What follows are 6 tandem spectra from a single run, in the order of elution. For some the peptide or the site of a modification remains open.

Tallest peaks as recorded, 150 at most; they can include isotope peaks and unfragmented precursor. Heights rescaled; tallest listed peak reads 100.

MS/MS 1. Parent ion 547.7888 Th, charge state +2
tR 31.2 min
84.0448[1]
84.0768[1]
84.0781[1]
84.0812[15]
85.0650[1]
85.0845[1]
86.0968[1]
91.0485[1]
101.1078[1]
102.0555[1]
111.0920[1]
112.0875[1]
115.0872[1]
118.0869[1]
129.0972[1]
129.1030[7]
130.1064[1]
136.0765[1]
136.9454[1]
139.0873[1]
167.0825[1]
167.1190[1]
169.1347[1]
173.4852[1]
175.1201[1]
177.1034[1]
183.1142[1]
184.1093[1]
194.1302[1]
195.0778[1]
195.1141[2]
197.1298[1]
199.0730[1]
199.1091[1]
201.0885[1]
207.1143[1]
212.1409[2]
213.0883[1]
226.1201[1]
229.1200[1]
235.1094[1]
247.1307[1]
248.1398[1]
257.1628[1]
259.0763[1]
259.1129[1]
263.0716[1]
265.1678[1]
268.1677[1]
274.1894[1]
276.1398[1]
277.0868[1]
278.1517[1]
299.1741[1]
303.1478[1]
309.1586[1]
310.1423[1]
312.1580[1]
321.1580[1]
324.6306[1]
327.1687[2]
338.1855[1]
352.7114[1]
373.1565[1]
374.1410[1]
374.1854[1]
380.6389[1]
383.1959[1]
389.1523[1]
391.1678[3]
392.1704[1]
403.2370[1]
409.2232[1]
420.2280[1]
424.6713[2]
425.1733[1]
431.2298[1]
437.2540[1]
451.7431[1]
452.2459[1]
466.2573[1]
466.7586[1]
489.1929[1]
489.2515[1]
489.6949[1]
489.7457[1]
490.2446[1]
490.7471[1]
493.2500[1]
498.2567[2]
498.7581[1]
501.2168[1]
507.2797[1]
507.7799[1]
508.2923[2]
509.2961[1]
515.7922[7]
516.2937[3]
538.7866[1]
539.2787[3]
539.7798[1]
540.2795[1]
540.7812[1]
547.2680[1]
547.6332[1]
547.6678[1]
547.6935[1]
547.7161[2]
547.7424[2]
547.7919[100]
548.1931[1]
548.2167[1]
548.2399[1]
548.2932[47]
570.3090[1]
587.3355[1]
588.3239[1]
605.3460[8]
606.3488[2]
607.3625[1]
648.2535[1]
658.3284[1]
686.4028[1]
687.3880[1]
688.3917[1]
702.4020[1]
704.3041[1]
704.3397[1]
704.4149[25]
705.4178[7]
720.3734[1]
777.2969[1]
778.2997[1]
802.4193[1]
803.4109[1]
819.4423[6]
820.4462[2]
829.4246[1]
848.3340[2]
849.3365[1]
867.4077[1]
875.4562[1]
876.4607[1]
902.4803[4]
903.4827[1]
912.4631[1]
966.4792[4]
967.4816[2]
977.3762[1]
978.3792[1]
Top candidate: KM(+15.99)DPVAYRV (firm, 99%)
Elemental formula: C48H79N13O14S
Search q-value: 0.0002
Protein match: Glutamine--tRNA ligase (QARS1, P47897)
Neutral mass: 1093.563 Da
Marked peaks: immonium K-NH3 (84.0812); immonium K-NH3 13C (85.0845); a1 (101.1078); immonium R-NH3 (112.0875); y1 (118.0869); immonium Y (136.0765); b2-CH4SO (212.1409); y2-NH3 (257.1628); b2-NH3 (259.1129); int. PVA (268.1677); y2 (274.1894); b2 (276.1398); int. DPV (312.1580); b6-NH3++ (321.1580); b3-CH4SO (327.1687); y6++ (352.7114); b3-H2O (373.1565); b3-NH3 (374.1410); int. DPVA (383.1959); b3 (391.1678); b3 13C (392.1704); y3-NH3 (420.2280); int. PVAY (431.2298); y3 (437.2540); b8++ (489.2515); y4 (508.2923); y4 13C (509.2961); p-CH4SO++ (515.7922); p-CH4SO++ 13C (516.2937); p-H2O++ (538.7866); p-NH3++ (539.2787); p-NH3++ 13C (539.7798); p-NH3++ 13C2 (540.2795); p-NH3++ 13C3 (540.7812); p++ (547.7919); int. PVAYR (587.3355); y5 (607.3625); b6 (658.3284); y6-NH3 (687.3880); y6-NH3 13C (688.3917); y6 (704.4149); y6 13C (705.4178); y7-NH3 (802.4193); y7 (819.4423); y7 13C (820.4462); y8-CH4SO (902.4803); y8-CH4SO 13C (903.4827); y8 (966.4792); y8 13C (967.4816)

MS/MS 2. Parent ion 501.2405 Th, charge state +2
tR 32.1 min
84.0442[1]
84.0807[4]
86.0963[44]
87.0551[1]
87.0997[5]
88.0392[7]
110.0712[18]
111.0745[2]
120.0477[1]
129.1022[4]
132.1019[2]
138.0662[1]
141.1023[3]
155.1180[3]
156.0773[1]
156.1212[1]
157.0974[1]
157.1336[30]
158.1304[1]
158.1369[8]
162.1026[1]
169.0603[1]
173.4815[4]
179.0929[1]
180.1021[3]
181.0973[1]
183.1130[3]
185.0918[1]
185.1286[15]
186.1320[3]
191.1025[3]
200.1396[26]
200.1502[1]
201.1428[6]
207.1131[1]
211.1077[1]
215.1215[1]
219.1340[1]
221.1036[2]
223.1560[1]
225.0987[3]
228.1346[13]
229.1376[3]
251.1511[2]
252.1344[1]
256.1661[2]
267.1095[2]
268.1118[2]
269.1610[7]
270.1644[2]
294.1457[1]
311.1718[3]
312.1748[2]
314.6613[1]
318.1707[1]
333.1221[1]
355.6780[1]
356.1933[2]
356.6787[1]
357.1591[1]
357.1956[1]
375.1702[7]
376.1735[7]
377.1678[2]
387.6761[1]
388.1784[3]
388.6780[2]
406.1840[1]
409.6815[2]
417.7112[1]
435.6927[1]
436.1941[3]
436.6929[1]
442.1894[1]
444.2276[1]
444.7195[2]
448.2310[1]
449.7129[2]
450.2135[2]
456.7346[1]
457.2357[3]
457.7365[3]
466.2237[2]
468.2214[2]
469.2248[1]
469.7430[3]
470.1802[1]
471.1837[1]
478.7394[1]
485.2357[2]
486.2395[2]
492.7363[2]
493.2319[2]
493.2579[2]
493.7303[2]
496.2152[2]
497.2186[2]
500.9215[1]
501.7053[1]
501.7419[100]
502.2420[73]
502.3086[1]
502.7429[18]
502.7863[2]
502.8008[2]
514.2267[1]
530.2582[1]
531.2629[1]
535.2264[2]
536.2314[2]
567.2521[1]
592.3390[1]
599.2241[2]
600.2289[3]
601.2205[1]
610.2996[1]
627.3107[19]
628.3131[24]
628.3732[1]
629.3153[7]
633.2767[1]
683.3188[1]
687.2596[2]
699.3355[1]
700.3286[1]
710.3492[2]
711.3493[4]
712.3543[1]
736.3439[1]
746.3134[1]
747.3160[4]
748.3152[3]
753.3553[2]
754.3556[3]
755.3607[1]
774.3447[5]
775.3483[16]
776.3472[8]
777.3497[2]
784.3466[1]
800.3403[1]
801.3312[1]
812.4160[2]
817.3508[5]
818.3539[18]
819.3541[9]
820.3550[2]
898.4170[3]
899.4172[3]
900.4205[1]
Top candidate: NIM(+15.99)PSSSHL (firm, 99%)
Elemental formula: C41H68N12O15S
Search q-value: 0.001
Protein match: 5'-3' exoribonuclease 1 (XRN1, Q8IZH2)
Neutral mass: 1000.466 Da
Marked peaks: immonium L/I (86.0963); a1 (87.0551); immonium L/I 13C (87.0997); immonium H (110.0712); immonium H 13C (111.0745); y1 (132.1019); a2 (200.1396); a2 13C (201.1428); b2-NH3 (211.1077); b2 (228.1346); b2 13C (229.1376); y2-H2O (251.1511); y2 (269.1610); y2 13C (270.1644); b3-CH4SO (311.1718); y7-CH4SO++ (355.6780); y3 (356.1933); b3-H2O (357.1591); b3 (375.1702); y7++ (387.6761); b8++ (435.6927); int. PSSSH (496.2152); y5 (530.2582); y6 (627.3107); y7-CH4SO (710.3492); y7 (774.3447)
Probably co-isolated: ALANM(+15.99)HESL (2+, m/z 501.24): b2 (185.1286); y2 (219.1340); b3 (256.1661); y4 (485.2357); y6 (746.3134); y7 (817.3508)

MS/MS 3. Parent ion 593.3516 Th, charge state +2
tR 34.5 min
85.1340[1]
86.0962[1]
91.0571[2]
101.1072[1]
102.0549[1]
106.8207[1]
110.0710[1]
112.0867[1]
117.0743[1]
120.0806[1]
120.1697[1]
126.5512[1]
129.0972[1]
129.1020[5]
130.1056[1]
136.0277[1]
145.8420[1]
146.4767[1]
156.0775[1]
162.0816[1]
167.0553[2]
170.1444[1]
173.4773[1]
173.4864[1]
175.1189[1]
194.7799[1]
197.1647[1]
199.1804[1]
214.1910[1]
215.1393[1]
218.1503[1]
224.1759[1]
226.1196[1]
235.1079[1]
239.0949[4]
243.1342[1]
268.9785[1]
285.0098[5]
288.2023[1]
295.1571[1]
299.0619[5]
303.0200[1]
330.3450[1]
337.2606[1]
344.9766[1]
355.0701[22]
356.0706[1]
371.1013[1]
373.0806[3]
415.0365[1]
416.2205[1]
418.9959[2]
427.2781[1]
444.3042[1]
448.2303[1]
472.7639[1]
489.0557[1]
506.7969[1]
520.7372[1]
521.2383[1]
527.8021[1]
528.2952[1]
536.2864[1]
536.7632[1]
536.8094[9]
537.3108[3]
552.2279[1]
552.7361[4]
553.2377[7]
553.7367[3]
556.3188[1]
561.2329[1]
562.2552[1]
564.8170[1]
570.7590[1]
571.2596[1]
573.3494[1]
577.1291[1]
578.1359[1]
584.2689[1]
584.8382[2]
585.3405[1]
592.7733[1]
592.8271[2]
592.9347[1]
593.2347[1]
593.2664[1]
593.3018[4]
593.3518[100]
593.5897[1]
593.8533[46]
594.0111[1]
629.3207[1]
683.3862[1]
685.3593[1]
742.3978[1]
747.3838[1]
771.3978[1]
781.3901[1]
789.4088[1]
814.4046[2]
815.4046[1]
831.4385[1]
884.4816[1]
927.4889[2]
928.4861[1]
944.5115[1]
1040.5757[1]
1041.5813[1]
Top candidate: unidentified
Neutral mass: 1184.689 Da

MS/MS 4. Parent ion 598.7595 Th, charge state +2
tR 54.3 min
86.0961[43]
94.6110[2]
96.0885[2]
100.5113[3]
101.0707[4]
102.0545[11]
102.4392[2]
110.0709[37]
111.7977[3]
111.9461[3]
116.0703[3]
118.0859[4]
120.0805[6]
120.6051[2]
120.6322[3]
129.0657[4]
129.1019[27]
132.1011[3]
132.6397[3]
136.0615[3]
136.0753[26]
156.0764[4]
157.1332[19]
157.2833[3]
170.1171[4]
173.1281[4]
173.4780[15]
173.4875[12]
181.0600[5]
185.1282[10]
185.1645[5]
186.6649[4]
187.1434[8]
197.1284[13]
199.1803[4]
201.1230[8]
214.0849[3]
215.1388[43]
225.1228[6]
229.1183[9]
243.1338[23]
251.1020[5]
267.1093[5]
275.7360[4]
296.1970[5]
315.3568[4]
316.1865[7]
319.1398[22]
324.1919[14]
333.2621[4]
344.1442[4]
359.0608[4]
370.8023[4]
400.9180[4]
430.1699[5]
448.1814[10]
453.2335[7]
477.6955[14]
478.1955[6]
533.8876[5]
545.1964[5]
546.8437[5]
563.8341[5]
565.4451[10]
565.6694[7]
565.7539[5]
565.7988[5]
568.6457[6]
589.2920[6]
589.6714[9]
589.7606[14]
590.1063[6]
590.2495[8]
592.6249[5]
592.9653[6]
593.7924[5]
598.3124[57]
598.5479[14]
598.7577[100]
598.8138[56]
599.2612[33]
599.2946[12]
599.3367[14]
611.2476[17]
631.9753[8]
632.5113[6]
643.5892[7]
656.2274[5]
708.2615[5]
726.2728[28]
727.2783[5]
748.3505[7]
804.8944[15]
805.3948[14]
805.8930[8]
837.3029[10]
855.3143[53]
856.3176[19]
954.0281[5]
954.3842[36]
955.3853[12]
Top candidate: ELVEDYEHY (firm, 99%)
Elemental formula: C54H73N11O20
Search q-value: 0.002
Protein match: Probable ATP-dependent RNA helicase DDX20 (DDX20, Q9UHI6)
Neutral mass: 1195.504 Da
Marked peaks: immonium L/I (86.0961); a1 (102.0545); immonium H (110.0709); immonium Y (136.0753); int. VE-CO (201.1230); a2 (215.1388); b2-H2O (225.1228); int. VE (229.1183); b2 (243.1338); int. EH (267.1093); y2 (319.1398); b3-H2O (324.1919); int. VED (344.1442); y3-H2O (430.1699); y3 (448.1814); b4-H2O (453.2335); y7++ (477.6955); y7++ 13C (478.1955); int. DYEH (545.1964); p-NH3++ (590.2495); p++ (598.7577); p++ 13C (599.2612); y4 (611.2476); y5-H2O (708.2615); y5 (726.2728); y5 13C (727.2783); y6-H2O (837.3029); y6 (855.3143); y6 13C (856.3176); y7 (954.3842); y7 13C (955.3853)

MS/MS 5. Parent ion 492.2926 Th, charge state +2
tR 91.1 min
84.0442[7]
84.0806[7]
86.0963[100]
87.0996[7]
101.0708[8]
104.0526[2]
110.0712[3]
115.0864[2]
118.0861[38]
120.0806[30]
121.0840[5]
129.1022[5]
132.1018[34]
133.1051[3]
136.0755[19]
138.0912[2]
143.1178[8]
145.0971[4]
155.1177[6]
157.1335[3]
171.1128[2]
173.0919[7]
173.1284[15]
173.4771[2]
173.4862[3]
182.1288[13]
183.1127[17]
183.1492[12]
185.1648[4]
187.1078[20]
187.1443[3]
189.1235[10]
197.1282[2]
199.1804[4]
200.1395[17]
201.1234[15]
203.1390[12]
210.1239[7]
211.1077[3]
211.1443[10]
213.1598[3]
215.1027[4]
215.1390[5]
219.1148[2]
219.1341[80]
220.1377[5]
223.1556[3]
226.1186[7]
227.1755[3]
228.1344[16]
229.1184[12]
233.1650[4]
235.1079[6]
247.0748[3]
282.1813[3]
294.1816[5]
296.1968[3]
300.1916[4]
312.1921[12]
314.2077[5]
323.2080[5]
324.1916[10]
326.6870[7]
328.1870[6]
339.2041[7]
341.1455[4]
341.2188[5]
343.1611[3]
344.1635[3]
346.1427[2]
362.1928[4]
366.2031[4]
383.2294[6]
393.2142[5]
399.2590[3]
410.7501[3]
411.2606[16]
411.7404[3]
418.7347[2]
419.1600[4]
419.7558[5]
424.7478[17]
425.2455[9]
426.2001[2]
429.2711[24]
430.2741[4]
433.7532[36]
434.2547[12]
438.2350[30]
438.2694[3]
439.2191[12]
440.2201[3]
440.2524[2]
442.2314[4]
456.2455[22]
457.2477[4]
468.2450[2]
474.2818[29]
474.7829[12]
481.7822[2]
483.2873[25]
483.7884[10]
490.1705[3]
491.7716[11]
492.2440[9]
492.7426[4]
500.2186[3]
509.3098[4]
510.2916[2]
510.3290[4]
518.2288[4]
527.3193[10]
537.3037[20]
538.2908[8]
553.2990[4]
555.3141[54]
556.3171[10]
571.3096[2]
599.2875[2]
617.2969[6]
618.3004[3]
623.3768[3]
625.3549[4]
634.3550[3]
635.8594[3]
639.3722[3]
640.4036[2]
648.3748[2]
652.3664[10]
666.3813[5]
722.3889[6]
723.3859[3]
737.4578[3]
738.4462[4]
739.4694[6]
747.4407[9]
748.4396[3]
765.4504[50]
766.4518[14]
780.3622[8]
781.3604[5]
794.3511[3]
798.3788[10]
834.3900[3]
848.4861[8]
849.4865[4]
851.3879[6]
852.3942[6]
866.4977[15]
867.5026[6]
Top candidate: QVLDVPLTV (firm, 99%)
Elemental formula: C45H78N10O14
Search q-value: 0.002
Protein match: tRNA-dihydrouridine(47) synthase [NAD(P)(+)]-like (DUS3L, Q96G46)
Neutral mass: 982.571 Da
Marked peaks: immonium Q-NH3 (84.0442); immonium L/I (86.0963); immonium L/I 13C (87.0996); a1 (101.0708); y1 (118.0861); int. PL-CO (183.1492); int. VL-CO (185.1648); int. DV-CO (187.1078); int. LT-CO (187.1443); int. VP (197.1282); a2 (200.1395); y2-H2O (201.1234); b2-H2O (210.1239); b2-NH3 (211.1077); int. PL (211.1443); int. VL (213.1598); int. DV (215.1027); int. LT (215.1390); y2 (219.1341); y2 13C (220.1377); b2 (228.1344); int. LD (229.1184); int. PLT-H2O (294.1816); int. PLT (312.1921); y3-H2O (314.2077); b3-H2O (323.2080); b3-NH3 (324.1916); int. VLD (328.1870); b3 (341.2188); y4-H2O (411.2606); y4 (429.2711); y4 13C (430.2741); b4-H2O (438.2350); b4-NH3 (439.2191); b4-NH3 13C (440.2201); b4 (456.2455); b4 13C (457.2477); p-H2O++ (483.2873); p-H2O++ 13C (483.7884); y5-H2O (510.3290); a5 (527.3193); b5-H2O (537.3037); b5-NH3 (538.2908); b5 (555.3141); b5 13C (556.3171); y6-H2O (625.3549); b6-H2O (634.3550); b6 (652.3664); a7 (737.4578); y7-H2O (738.4462); b7-H2O (747.4407); b7-H2O 13C (748.4396); b7 (765.4504); b7 13C (766.4518); b8-H2O (848.4861); b8-H2O 13C (849.4865); b8 (866.4977); b8 13C (867.5026)
Probably co-isolated: TAMDVVYAL (2+, m/z 491.75): y1 (132.1018); b2 (173.0919); y2 (203.1390); y3 (366.2031); b4 (419.1600); b5 (518.2288); b6 (617.2969); b7 (780.3622)

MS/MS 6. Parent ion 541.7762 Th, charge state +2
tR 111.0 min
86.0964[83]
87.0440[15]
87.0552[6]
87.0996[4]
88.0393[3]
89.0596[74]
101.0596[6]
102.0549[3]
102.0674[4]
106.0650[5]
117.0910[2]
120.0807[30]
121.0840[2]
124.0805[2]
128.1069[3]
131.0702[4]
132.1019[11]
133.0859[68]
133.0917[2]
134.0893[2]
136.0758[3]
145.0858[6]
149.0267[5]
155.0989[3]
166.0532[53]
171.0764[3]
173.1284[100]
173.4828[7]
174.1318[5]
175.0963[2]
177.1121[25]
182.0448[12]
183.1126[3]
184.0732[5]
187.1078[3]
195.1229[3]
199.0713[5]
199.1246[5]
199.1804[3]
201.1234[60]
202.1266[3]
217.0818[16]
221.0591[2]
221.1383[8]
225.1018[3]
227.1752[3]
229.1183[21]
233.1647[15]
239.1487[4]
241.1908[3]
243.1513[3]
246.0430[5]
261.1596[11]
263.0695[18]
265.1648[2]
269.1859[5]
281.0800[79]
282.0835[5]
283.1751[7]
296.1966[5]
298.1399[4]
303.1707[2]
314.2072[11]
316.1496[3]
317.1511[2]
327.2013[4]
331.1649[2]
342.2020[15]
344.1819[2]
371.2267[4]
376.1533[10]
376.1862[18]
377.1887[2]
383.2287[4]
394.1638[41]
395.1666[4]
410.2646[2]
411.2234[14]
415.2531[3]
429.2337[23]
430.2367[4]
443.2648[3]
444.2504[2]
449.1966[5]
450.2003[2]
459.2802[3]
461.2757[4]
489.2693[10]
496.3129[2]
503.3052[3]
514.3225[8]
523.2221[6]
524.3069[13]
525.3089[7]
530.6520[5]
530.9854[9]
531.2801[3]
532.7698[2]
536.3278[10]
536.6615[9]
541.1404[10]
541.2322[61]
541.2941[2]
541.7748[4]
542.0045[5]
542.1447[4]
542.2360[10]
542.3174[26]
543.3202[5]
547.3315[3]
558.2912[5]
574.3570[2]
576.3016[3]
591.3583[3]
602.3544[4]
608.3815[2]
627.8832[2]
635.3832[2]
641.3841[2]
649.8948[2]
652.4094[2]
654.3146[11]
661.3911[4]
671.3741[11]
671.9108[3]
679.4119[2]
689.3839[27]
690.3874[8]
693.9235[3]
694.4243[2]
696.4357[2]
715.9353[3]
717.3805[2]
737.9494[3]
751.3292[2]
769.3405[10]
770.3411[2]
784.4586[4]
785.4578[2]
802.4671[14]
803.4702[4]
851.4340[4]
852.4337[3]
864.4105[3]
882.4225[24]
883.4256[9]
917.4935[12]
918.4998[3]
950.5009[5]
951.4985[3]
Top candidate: SLLDLFLDM(+15.99) (firm, 99%)
Elemental formula: C49H79N9O16S
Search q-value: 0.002
Protein match: 26S proteasome non-ATPase regulatory subunit 11 (PSMD11, O00231)
Neutral mass: 1081.538 Da
Marked peaks: immonium L/I (86.0964); immonium L/I 13C (87.0996); immonium D (88.0393); y1-CH4SO (102.0549); immonium F (120.0807); immonium F 13C (121.0840); y1 (166.0532); a2 (173.1284); a2 13C (174.1318); b2-H2O (183.1126); int. LL-CO (199.1804); b2 (201.1234); b2 13C (202.1266); y2-CH4SO (217.0818); int. LL (227.1752); int. LD (229.1183); int. LF-CO (233.1647); int. LF (261.1596); y2-H2O (263.0695); y2 (281.0800); y2 13C (282.0835); b3-H2O (296.1966); b3 (314.2072); int. LLD (342.2020); y3-H2O (376.1533); int. DLF (376.1862); int. DLF 13C (377.1887); y3 (394.1638); y3 13C (395.1666); b4-H2O (411.2234); b4 (429.2337); b4 13C (430.2367); int. LDLF (489.2693); y4-H2O (523.2221); b5-H2O (524.3069); b5-H2O 13C (525.3089); p-H2O++ (532.7698); p++ (541.7748); y5 (654.3146); a6 (661.3911); b6-H2O (671.3741); b6 (689.3839); b6 13C (690.3874); y6-H2O (751.3292); y6 (769.3405); y6 13C (770.3411); b7-H2O (784.4586); b7-H2O 13C (785.4578); b7 (802.4671); b7 13C (803.4702); y7-H2O (864.4105); y7 (882.4225); y7 13C (883.4256); b8 (917.4935); b8 13C (918.4998)

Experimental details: Taxon: Homo sapiens. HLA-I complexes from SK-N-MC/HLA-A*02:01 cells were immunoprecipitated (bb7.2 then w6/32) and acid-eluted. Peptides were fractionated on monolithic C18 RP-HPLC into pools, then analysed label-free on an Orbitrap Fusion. Sample details: run type: fraction series; strain: SK-N-MC expressing HLA-A*02:01; material: cells; health: Ewing sarcoma; treatment: interferon gamma; dose: 100 IU/mL; time: 24 h; extract: HLA class I peptides (bb7.2 immunoprecipitation); fraction: 6. Enzyme: none (no digestion step). Fragmentation: HCD; instrument: Orbitrap Fusion.